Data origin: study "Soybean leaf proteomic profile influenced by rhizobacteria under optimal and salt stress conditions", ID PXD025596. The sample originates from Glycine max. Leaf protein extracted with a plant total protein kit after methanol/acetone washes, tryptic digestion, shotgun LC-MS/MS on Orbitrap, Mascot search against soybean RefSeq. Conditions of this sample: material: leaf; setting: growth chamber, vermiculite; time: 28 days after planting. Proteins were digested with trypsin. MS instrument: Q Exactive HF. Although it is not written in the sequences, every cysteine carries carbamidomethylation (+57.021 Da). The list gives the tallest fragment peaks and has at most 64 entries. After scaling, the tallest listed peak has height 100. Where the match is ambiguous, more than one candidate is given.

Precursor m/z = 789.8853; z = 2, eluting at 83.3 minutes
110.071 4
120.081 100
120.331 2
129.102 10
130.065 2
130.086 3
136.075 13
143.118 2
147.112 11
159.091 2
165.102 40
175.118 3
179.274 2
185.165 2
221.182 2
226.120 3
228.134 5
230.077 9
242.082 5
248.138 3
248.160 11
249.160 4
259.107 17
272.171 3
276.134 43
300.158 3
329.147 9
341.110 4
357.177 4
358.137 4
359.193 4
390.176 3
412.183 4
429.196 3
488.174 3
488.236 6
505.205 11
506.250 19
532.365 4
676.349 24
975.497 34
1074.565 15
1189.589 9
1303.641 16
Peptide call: FQNDVGELGIEETK (confidence 99%)
Modifications: none
Molecular formula: C68H107N17O26
Calculated monoisotopic mass: 1577.7573 Da
Error: -0.8 ppm
Matched intensity: 78%
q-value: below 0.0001
Measured neutral mass: 1577.756 Da
Residues the ladder does not order: F1-Q2, G6-L8, G9-I10
Annotation:
- 120.081: Imm-F
- 129.102: y1-18
- 130.086: y1-17
- 147.112: y1
- 230.077: ND internal
- 248.138: a2
- 248.160: y2
- 259.107: b2-17
- 276.134: b2
- 329.147: NDV internal
- 357.177: GELG internal
- 358.137: QND internal
- 359.193: y3-18
- 390.176: b3
- 429.196: GIEE internal
- 488.174: b4-17
- 488.236: y4-18
- 505.205: b4
- 506.250: y4
- 676.349: y6
- 975.497: y9
- 1074.565: y10
- 1189.589: y11
- 1303.641: y12